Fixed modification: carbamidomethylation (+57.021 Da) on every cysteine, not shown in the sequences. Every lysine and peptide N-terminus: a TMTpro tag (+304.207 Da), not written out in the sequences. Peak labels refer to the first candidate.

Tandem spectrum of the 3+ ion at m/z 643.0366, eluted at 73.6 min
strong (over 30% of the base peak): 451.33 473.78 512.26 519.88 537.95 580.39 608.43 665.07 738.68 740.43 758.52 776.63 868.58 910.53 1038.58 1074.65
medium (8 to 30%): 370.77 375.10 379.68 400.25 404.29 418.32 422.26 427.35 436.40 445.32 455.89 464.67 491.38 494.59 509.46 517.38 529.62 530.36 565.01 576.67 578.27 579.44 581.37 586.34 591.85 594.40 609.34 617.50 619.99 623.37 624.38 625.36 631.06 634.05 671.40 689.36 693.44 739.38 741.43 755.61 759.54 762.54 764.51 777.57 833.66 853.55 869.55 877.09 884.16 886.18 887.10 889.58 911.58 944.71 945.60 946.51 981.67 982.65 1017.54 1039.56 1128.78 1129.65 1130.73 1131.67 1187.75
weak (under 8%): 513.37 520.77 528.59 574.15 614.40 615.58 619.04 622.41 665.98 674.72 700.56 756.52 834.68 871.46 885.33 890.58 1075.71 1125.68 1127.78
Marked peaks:
  512.26 y4
  740.43 y6
  853.55 y7
  910.53 y8
  455.89 y8 2+
  491.38 y9 2+
  1038.58 y10
  519.88 y10 2+
  619.99 y12 2+
  762.54 y15 2+
  404.29 b1
  517.38 b2
  689.36 b4
  889.58 b6
  946.51 b7
  1017.54 b8
  509.46 b8 2+
  1074.65 b9
  537.95 b9 2+
  1187.75 b10
  594.40 b10 2+
  833.66 b14 2+
  877.09 b15 2+
  623.37 y5-H2O
  671.40 b4-H2O
  871.46 b6-H2O
  513.37 y4 M+1
  741.43 y6 M+1
  890.58 b6 M+1
  911.58 y8 M+1
  1039.56 y10 M+1
  1075.71 b9 M+1
Peptide call: VLGDSLGAGIVEHLSR (very strong, 99%)
Mods: only the fixed ones; Formula: C78[13C]7H144N22[15N]2O26; Mass error: +1.1 ppm; Share of listed intensity explained: 41%; Bond coverage: 11 of 15; Source protein: Excitatory amino acid transporter 1 (SLC1A3, P43003); Cleavage: one end was not made by the enzyme; Order taken from the database: G3-D4, S5-L6, V11-E12, H13-L14

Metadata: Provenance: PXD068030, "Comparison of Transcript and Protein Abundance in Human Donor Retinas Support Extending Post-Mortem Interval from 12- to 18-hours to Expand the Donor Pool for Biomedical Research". Sampled organism(s): Homo sapiens. Recorded for this sample: material: retina (macular punch inferior to fovea); mixed in multiplex: post-mortem interval 12 h and 18 h, 7 donors; fraction: high pH fraction 30% acetonitrile. The proteins underwent trypsin digestion. Run on Orbitrap Eclipse, fragmented with CID. Fragments were measured at unit resolution, so match them within 0.5 m/z.